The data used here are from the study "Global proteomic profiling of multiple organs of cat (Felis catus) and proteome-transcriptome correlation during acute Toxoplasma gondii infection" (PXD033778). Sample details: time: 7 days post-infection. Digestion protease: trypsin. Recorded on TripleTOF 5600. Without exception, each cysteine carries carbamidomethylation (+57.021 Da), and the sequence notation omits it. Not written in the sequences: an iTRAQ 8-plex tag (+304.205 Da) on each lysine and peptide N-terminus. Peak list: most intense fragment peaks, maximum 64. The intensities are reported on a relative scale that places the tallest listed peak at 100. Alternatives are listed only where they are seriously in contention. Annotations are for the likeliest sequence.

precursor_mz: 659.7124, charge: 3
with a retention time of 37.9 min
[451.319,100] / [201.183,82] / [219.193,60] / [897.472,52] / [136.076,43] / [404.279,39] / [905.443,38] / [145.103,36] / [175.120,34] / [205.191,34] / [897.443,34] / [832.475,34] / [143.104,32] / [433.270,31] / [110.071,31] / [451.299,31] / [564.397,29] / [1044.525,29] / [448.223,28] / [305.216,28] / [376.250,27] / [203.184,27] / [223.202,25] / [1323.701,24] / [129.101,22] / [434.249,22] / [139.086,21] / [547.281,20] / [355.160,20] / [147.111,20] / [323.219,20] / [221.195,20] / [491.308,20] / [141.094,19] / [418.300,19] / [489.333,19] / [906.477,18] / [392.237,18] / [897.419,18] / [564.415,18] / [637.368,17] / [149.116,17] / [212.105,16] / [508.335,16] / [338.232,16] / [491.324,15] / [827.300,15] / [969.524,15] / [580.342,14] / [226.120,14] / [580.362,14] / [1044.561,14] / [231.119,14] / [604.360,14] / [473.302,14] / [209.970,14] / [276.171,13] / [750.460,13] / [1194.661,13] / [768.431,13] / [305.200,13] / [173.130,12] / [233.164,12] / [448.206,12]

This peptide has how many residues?
The peptide has 12 residues.

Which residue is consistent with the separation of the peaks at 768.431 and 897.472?
A residue mass of 129.043, that of glutamate (E), matches the observed gap of 129.041.

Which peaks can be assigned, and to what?
451.319 y1, 564.397 y2, 392.237 b1, 491.308 b2, 768.431 b5, 897.472 b6, 1044.525 b7, 473.302 b2-H2O, 136.076 imm. Y

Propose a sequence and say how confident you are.
SVYGGEFIQQLK - 0.99

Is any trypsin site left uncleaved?
No, none.

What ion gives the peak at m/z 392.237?
The peak at m/z 392.237 comes from b1, that is, the first residue (S), charge 1+.

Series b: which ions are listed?
b1, b2, b5, b6 and b7.

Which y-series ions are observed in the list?
y1 and y2.